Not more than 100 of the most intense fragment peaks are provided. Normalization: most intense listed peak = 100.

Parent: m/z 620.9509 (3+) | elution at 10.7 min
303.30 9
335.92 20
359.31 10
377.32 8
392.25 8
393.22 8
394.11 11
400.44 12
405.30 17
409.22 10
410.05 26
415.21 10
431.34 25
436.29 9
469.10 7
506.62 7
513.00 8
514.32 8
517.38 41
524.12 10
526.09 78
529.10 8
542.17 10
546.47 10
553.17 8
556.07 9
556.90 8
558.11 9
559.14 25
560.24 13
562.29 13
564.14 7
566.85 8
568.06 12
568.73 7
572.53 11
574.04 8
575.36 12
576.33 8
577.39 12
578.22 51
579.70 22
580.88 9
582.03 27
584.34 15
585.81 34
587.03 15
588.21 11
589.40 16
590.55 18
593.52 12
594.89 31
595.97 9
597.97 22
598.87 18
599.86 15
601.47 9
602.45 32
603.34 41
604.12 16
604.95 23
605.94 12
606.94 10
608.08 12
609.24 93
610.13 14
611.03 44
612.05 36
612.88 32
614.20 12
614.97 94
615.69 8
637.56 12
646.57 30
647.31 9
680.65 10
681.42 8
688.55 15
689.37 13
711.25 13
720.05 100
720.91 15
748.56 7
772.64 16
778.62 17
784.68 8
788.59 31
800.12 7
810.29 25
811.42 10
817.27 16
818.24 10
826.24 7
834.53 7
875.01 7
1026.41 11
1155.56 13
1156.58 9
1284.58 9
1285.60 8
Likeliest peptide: EGVHFEESEEEKQQR
Estimated confidence: 99%
Close rivals: none in contention
Mods: none
Formula: C77H117N23O31
Monoisotopic mass: 1859.8286 Da
Backbone bonds with an ion: 8 of 14
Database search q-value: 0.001
Residues the ladder does not order: E1-V3, S8-E9, E11-Q13, Q14-R15
Ion assignments:
* 303.30 = y2
* 431.34 = y3 or y10+++
* 517.38 = y8++
* 526.09 = y12+++
* 559.14 = y4 or y13+++
* 578.22 = y14+++ or b10-H2O++
* 582.03 = y9++
* 614.97 = p-H2O+++
* 646.57 = y10++
* 688.55 = y5
* 720.05 = y11++
* 788.59 = y12++
* 817.27 = y6
* 818.24 = y6 isotope

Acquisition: Sample from Leishmania infantum. Recorded for this sample: material: promastigote cells; genotype: parental Cas9 T7 (untagged control); treatment: anti-myc pull-down, no bait (control); extract: anti-myc immunoprecipitate, on-bead tryptic digest. Cleaved with trypsin. Setup: LTQ Orbitrap Velos, CID. Fragment tolerance: 0.5 m/z.